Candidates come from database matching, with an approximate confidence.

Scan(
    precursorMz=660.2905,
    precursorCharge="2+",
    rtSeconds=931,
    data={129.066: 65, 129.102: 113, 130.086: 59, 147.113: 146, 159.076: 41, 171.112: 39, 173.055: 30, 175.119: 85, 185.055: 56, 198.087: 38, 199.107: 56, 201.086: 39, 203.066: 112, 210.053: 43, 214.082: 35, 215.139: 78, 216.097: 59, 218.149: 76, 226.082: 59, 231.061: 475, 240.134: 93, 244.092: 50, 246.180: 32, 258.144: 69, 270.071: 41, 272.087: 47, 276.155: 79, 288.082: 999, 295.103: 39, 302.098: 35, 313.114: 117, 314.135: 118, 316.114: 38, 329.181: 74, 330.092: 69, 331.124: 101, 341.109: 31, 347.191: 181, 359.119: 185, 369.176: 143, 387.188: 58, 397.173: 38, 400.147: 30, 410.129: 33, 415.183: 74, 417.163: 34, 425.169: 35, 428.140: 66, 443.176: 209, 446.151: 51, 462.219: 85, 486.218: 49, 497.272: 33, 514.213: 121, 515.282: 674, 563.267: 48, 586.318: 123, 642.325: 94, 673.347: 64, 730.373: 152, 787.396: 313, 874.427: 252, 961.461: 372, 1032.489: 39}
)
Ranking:
1. DDGASSGGSAPAAEK, 99%
PTMs: none; Formula: C51H82N16O25; Theoretical neutral mass: 1318.5637 Da; Mass error: +2.1 ppm; Share of listed intensity explained: 74%; Species: Caenorhabditis elegans; Measured neutral mass: 1318.566 Da; Order taken from the database: P11-A12
Ion assignments:
m/z 147.113: y1
m/z 276.155: y2
m/z 347.191: y3
m/z 515.282: y5
m/z 586.318: y6
m/z 673.347: y7
m/z 730.373: y8
m/z 787.396: y9
m/z 874.427: y10
m/z 961.461: y11
m/z 1032.489: y12
m/z 231.061: b2
m/z 288.082: b3
m/z 359.119: b4
m/z 446.151: b5
m/z 129.102: y1-H2O
m/z 130.086: y1-NH3
m/z 258.144: y2-H2O
m/z 329.181: y3-H2O
m/z 497.272: y5-H2O
m/z 270.071: b3-H2O
m/z 341.109: b4-H2O
m/z 428.140: b5-H2O
m/z 203.066: a2
m/z 331.124: a4
m/z 129.066: internal GA
m/z 159.076: internal AS
m/z 173.055: internal DG
m/z 198.087: internal GAS-H2O
m/z 201.086: internal AE
m/z 216.097: internal GAS
m/z 240.134: internal APA
m/z 244.092: internal DGA
m/z 369.176: internal PAAE

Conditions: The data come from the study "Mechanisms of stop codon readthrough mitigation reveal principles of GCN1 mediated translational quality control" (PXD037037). The study's record names Caenorhabditis elegans and Homo sapiens. The proteins had been digested by trypsin. These are HCD spectra acquired on Q Exactive HF.